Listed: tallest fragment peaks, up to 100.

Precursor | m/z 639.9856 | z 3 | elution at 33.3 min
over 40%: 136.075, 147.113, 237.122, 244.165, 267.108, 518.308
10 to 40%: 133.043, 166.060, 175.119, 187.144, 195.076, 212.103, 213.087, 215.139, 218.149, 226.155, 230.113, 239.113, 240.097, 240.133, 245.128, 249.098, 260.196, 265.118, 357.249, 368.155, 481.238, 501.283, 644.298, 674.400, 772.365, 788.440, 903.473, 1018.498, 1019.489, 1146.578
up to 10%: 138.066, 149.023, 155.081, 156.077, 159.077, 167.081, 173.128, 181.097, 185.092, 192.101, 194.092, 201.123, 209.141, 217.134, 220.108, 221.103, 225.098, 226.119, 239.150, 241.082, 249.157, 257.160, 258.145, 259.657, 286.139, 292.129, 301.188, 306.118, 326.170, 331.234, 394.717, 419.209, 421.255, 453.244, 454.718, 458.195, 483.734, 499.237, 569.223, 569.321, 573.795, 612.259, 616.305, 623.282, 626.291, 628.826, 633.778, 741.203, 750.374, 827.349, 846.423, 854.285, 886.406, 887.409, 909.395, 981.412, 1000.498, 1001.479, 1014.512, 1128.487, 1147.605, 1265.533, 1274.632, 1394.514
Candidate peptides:
#1 HETLYQKDDNGVPFVR, almost certain, 99%
Elemental formula: C85H128N24O27 | Bond coverage: 12 of 15 | Organism: Homo sapiens | Observed mass: 1916.935 Da
Peak identities: 136.075 = imm. Y, 175.119 = y1, 187.144 = int. TL-CO, 215.139 = int. TL, 217.134 = int. PF-CO, 239.113 = a2, 245.128 = int. PF, 249.098 = b2-H2O, 257.160 = y2-NH3, 259.657 = y4(2+), 267.108 = b2, 292.129 = int. YQ, 368.155 = b3, 394.717 = y7(2+), 421.255 = y3, 453.244 = a4, 481.238 = b4, 499.237 = b8-H2O(2+), 501.283 = y4-NH3, 518.308 = y4, 573.795 = y10(2+), 616.305 = a5, 626.291 = b5-H2O, 628.826 = y11-H2O(2+), 644.298 = b5, 674.400 = y6, 772.365 = b6, 788.440 = y7, 903.473 = y8, 1000.498 = y9-H2O, 1001.479 = y9-NH3, 1018.498 = y9, 1146.578 = y10, 1274.632 = y11

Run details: The sample comes from Homo sapiens. Sample conditions: clinical group: rheumatoid arthritis; material: CD8+ T cells; method: LC-MS/MS Q Exactive. Fragmented by HCD.